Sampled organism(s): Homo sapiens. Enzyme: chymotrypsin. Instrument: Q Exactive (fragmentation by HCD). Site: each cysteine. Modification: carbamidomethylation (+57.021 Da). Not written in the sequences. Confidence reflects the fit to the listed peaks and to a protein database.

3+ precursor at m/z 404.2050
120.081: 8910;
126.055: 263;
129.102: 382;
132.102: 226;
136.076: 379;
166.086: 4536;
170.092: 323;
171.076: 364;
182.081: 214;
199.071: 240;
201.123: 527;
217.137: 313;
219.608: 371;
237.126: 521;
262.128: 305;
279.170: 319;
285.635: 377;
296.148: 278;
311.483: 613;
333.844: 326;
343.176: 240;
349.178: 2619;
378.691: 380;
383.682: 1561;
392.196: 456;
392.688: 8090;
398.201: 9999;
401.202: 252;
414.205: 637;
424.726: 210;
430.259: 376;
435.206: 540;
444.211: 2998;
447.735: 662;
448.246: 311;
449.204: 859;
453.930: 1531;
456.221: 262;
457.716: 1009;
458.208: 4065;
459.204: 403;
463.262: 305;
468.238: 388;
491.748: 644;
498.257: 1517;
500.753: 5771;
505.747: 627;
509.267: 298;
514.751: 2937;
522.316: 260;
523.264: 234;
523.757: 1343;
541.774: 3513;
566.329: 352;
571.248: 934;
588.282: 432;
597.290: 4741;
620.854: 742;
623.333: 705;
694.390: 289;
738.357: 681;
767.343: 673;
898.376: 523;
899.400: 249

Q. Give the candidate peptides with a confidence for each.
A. QSTRDGRMLF
How sure: 0.99

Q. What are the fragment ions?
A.
120.08  immonium F
166.09  y1
199.07  b2-NH3
237.13  b4 2+
279.17  y2
285.64  b5-H2O 2+
392.20  b7-H2O 2+
392.69  b7-NH3 2+
398.20  parent-H2O 3+
401.20  b7 2+
447.74  y7 2+
456.22  b4-NH3
457.72  b8-H2O 2+
458.21  b8-NH3 2+
498.26  y8 2+
514.75  b9-NH3 2+
523.26  b9 2+
541.77  y9 2+
571.25  b5-NH3
623.33  y5
738.36  y6

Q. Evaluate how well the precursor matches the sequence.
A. Calculated m/z 404.2048 implies an error of +0.6 ppm.

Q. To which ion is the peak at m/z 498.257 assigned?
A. m/z 498.257 corresponds to y8 2+, i.e. the last 8 residues (TRDGRMLF), charge 2+.

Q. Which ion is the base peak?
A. The peak at m/z 398.201 comes from parent-H2O 3+, that is, the whole peptide after loss of water.